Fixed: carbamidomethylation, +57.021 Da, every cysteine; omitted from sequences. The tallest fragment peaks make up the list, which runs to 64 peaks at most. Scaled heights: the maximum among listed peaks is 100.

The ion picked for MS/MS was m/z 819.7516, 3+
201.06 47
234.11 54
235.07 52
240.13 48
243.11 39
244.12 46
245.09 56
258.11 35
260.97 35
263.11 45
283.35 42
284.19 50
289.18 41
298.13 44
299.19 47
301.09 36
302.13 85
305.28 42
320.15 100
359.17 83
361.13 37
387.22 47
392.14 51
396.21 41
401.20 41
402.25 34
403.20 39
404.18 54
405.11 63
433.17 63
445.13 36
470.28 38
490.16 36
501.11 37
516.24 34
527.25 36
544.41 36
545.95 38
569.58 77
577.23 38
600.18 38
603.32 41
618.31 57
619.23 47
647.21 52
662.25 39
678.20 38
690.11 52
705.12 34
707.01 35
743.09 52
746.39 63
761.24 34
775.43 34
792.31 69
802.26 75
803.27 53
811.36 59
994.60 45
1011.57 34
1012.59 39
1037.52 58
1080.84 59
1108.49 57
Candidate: GKDEFILAVVADGMGGHLAGDVASK
Assignment confidence: 0.99
Also possible: none close
Elemental formula: C107H173N29O35S; Calculated mass: 2456.2370 Da; Mass error: -1.6 ppm; Cleavages seen: 10 of 24; Protein match: Protein phosphatase PrpC (prpC, O34779); Residues: 25-49; Protein's organism: Bacillus subtilis
Marked peaks: 234.11 -> y2; 301.09 -> b3; 404.18 -> y4; 577.23 -> b5; 600.18 -> y13++; 647.21 -> y7; 690.11 -> b6; 743.09 -> y16++; 792.31 -> y17++; 1011.57 -> y11

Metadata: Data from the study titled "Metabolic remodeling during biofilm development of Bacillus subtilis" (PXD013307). Organism: Bacillus subtilis subsp. subtilis NCIB 3610 = ATCC 6051 = DSM 10. Conditions of this sample: strain: NCIB 3610; material: pellicle biofilm cells; time: 32 h. The digesting enzyme was trypsin. The data were collected using HCD fragmentation. Fragments were measured at unit resolution, so match them within 0.5 m/z.